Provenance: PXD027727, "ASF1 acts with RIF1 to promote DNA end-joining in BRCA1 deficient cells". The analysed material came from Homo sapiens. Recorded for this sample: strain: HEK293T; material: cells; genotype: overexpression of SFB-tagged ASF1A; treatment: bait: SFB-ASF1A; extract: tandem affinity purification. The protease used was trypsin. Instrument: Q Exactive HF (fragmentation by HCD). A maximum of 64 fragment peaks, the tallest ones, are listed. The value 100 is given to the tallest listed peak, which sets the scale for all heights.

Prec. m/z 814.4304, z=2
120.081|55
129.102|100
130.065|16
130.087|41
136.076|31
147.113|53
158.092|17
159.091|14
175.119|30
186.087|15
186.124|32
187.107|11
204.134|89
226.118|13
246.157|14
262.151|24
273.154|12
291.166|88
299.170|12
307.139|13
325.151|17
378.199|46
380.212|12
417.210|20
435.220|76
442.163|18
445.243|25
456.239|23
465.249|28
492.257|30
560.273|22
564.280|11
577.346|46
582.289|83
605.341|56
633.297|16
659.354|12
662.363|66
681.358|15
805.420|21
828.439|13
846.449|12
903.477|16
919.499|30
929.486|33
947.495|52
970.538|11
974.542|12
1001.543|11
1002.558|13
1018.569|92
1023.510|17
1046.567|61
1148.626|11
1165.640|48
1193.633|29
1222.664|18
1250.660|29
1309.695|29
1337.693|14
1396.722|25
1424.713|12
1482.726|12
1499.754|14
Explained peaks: {"imm(F)": 120.081, "y1-H2O": 129.102, "y1-NH3": 130.087, "imm(Y)": 136.076, "y1": 147.113, "y2-H2O": 186.124, "y2-NH3": 187.107, "y2": 204.134, "y3-H2O": 273.154, "y3": 291.166, "y4": 378.199, "y5-H2O": 417.210, "y5": 435.220, "b9-H2O++": 465.249, "b4": 492.257, "y6-H2O": 564.280, "a5": 577.346, "y6": 582.289, "b5": 605.341, "b6": 662.363, "y7": 681.358, "p-H2O++": 805.420, "b8-H2O": 828.439, "b8": 846.449, "a9": 919.499, "b9-H2O": 929.486, "b9": 947.495, "a10": 1018.569, "y11": 1023.510, "b10": 1046.567, "a11": 1165.640, "b11": 1193.633, "a12": 1222.664, "b12": 1250.660, "a13": 1309.695, "b13": 1337.693, "a14": 1396.722, "b14": 1424.713}
Matches: {"RATYIGPSTVFGSSGK": "99%"}
Modified residues: none
Theoretical neutral mass: 1626.8366 Da
Error: +5.9 ppm
Share of listed intensity explained: 79%
Bonds covered: 11 of 15
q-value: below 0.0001
Source protein: Protein HIRA (HIRA, P54198)
Residues: 99-114
Measured neutral mass: 1626.846 Da
Order not shown by the fragments: R1-Y4, P7-S8